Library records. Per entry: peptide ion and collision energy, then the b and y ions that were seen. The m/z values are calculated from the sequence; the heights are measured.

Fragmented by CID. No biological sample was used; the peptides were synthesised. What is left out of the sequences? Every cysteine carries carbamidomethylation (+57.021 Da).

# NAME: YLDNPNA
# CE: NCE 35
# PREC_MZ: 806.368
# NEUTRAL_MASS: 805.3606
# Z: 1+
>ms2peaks
	277.15 | 15 [b2]
	301.15 | 89 [y3]
	392.18 | 8 [b3]
	415.19 | 23 [y4]
	506.22 | 100 [b4]
	530.22 | 17 [y5]
	603.28 | 20 [b5]
	643.30 | 4 [y6]
	717.32 | 45 [b6]

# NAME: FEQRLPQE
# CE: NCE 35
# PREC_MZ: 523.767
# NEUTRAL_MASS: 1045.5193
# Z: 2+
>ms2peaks
	276.12 | 3 [y2]
	277.12 | 21 [b2]
	373.17 | 87 [y3]
	386.21 | 8 [b6²⁺]
	405.18 | 5 [b3]
	450.24 | 100 [b7²⁺]
	486.26 | 10 [y4]
	561.28 | 12 [b4]
	642.36 | 12 [y5]
	674.36 | 100 [b5]
	770.42 | 43 [y6]
	771.41 | 18 [b6]
	899.46 | 11 [y7]

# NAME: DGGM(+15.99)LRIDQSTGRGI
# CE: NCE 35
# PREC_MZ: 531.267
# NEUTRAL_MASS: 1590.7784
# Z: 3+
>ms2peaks
	173.06 | 4 [b2]
	230.08 | 12 [b3]
	252.15 | 4 [y5²⁺]
	295.67 | 4 [y6²⁺]
	323.65 | 12 [b6²⁺]
	359.70 | 15 [y7²⁺]
	377.11 | 23 [b4]
	380.19 | 8 [b7²⁺]
	402.25 | 69 [y4]
	417.21 | 8 [y8²⁺]
	437.71 | 27 [b8²⁺]
	473.75 | 31 [y9²⁺]
	490.20 | 19 [b5]
	501.74 | 58 [b9²⁺]
	503.29 | 69 [y5]
	545.25 | 19 [b10²⁺]
	551.80 | 46 [y10²⁺]
	590.33 | 100 [y6]
	595.78 | 19 [b11²⁺]
	608.34 | 62 [y11²⁺]
	646.30 | 19 [b6]
	681.86 | 15 [y12²⁺]
	702.34 | 8 [b13²⁺]
	710.37 | 23 [y13²⁺]
	718.38 | 23 [y7]
	730.85 | 4 [b14²⁺]
	759.38 | 15 [b7]
	833.41 | 8 [y8]
	874.41 | 15 [b8]
	946.50 | 4 [y9]

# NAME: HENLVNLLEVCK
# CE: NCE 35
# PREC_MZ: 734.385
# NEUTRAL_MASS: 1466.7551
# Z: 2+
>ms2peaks
	267.11 | 23 [b2]
	307.14 | 22 [y2]
	354.18 | 1 [b6²⁺]
	381.15 | 6 [b3]
	406.21 | 21 [y3]
	410.72 | 3 [b7²⁺]
	467.26 | 4 [b8²⁺]
	494.24 | 21 [b4]
	531.78 | 2 [b9²⁺]
	535.25 | 29 [y4]
	581.32 | 2 [b10²⁺]
	593.30 | 31 [b5]
	648.34 | 24 [y5]
	665.86 | 3 [y11²⁺]
	707.35 | 11 [b6]
	761.42 | 12 [y6]
	820.43 | 21 [b7]
	875.47 | 65 [y7]
	933.52 | 30 [b8]
	974.53 | 50 [y8]
	1062.56 | 45 [b9]
	1087.62 | 23 [y9]
	1161.63 | 42 [b10]
	1201.66 | 100 [y10]
	1321.66 | 10 [b11]
	1330.70 | 31 [y11]

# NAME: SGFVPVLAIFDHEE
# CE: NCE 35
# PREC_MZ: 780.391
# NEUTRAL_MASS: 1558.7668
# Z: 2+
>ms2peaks
	292.13 | 14 [b3]
	391.20 | 14 [b4]
	414.16 | 1 [y3]
	529.19 | 3 [y4]
	585.30 | 10 [y10²⁺]
	587.32 | 3 [b6]
	634.83 | 9 [y11²⁺]
	676.26 | 13 [y5]
	700.40 | 6 [b7]
	706.86 | 2 [b13²⁺]
	789.34 | 9 [y6]
	860.38 | 11 [y7]
	884.52 | 9 [b9]
	973.46 | 7 [y8]
	1031.59 | 3 [b10]
	1072.53 | 2 [y9]
	1146.62 | 1 [b11]
	1169.58 | 100 [y10]
	1268.65 | 4 [y11]

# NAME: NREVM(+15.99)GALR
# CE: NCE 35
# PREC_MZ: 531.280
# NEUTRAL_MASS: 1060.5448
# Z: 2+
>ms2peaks
	175.12 | 2 [y1]
	396.21 | 1 [y7²⁺]
	400.19 | 2 [b3]
	416.26 | 1 [y4]
	474.26 | 3 [y8²⁺]
	499.26 | 100 [b4]
	662.37 | 1 [y6]
	791.41 | 1 [y7]
	887.44 | 3 [b8]

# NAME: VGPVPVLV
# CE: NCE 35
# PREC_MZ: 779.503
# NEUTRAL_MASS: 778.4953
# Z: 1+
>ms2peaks
	231.17 | 4 [y2]
	254.15 | 1 [b3]
	353.22 | 8 [b4]
	427.29 | 100 [y4]
	450.27 | 5 [b5]
	549.34 | 38 [b6]
	623.41 | 20 [y6]
	662.42 | 67 [b7]
	680.43 | 5 [y7]

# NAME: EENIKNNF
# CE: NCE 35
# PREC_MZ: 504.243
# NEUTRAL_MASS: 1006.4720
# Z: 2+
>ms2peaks
	166.09 | 13 [y1]
	259.09 | 7 [b2]
	280.13 | 5 [y2]
	373.14 | 4 [b3]
	375.20 | 7 [y6²⁺]
	394.17 | 7 [y3]
	421.70 | 13 [b7²⁺]
	439.72 | 3 [y7²⁺]
	486.22 | 100 [b4]
	522.27 | 99 [y4]
	635.35 | 8 [y5]
	728.36 | 3 [b6]
	749.39 | 17 [y6]
	842.40 | 7 [b7]

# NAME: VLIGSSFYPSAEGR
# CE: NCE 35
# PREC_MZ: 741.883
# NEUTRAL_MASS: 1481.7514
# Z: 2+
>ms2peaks
	213.16 | 1 [b2]
	232.14 | 3 [y2]
	326.24 | 4 [b3]
	361.18 | 4 [y3]
	383.27 | 3 [b4]
	432.22 | 2 [y4]
	470.30 | 4 [b5]
	519.25 | 4 [y5]
	557.33 | 5 [b6]
	579.26 | 2 [y11²⁺]
	616.30 | 100 [y6]
	635.81 | 71 [y12²⁺]
	692.35 | 4 [y13²⁺]
	704.40 | 17 [b7]
	779.37 | 59 [y7]
	867.46 | 34 [b8]
	926.44 | 32 [y8]
	964.51 | 1 [b9]
	1013.47 | 26 [y9]
	1051.55 | 1 [b10]
	1100.50 | 13 [y10]
	1122.58 | 3 [b11]
	1157.52 | 36 [y11]
	1251.63 | 5 [b12]
	1270.61 | 8 [y12]

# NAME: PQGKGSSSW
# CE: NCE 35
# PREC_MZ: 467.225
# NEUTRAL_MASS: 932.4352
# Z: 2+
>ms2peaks
	205.10 | 33 [y1]
	206.12 | 8 [b4²⁺]
	226.12 | 40 [b2]
	283.14 | 6 [b3]
	292.13 | 15 [y2]
	321.66 | 4 [b7²⁺]
	326.16 | 4 [y6²⁺]
	354.67 | 29 [y7²⁺]
	365.18 | 17 [b8²⁺]
	379.16 | 2 [y3]
	411.24 | 12 [b4]
	418.70 | 15 [y8²⁺]
	523.21 | 4 [y5]
	555.29 | 6 [b6]
	642.32 | 10 [b7]
	651.31 | 2 [y6]
	708.33 | 100 [y7]
	729.35 | 31 [b8]
	836.39 | 15 [y8]

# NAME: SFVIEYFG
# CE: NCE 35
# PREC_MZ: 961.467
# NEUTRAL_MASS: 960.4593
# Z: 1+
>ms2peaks
	334.18 | 2 [b3]
	447.26 | 2 [b4]
	515.21 | 3 [y4]
	576.30 | 12 [b5]
	628.30 | 4 [y5]
	727.37 | 2 [y6]
	739.37 | 58 [b6]
	886.43 | 100 [b7]